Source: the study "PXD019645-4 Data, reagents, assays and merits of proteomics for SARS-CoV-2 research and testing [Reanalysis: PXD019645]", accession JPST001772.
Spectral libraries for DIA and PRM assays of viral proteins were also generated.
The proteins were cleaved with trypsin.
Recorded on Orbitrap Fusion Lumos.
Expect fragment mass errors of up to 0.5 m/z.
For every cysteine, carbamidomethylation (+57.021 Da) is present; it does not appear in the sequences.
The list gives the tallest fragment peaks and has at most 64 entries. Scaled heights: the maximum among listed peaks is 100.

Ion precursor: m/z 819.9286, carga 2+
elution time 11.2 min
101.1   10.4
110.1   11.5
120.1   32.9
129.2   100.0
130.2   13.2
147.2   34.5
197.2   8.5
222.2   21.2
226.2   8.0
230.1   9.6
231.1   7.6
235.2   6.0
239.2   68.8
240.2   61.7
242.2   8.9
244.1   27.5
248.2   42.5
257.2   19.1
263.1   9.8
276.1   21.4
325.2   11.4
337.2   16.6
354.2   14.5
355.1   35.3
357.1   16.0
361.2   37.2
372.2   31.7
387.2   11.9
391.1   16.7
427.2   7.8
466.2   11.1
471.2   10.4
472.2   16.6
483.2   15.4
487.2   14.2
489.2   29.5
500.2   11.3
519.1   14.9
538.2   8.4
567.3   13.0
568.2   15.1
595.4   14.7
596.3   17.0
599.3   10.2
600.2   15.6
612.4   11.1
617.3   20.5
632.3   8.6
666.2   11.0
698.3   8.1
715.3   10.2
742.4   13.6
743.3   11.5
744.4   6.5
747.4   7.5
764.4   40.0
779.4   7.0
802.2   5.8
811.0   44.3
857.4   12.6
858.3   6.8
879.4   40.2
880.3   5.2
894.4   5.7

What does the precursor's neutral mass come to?
Subtract 1.00728 from the m/z and multiply the result by 2: 1637.843 Da.

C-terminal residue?
Lysine, K.

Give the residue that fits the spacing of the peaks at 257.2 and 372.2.
The two peaks differ by 115.0; this matches aspartate (D), residue mass 115.0.

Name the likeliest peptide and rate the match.
QKDQLFDFQQLTK (0.99)

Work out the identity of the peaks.
129.2 -> y1-H2O; 239.2 -> b2-H2O; 811.0 -> parent-H2O++; 248.2 -> y2; 879.4 -> y7; 764.4 -> y6; 361.2 -> y3; 355.1 -> b3-NH3; 147.2 -> y1; 120.1 -> imm(F); 372.2 -> b3; 489.2 -> y4; 617.3 -> y5; 257.2 -> b2; 596.3 -> b5-NH3; 472.2 -> a4; 483.2 -> b4-NH3; 595.4 -> b5-H2O; 354.2 -> b3-H2O; 742.4 -> b6-H2O; 857.4 -> b7-H2O; 500.2 -> b4; 101.1 -> a1; 471.2 -> y4-H2O; 230.1 -> y2-H2O; 880.3 -> y7 iso1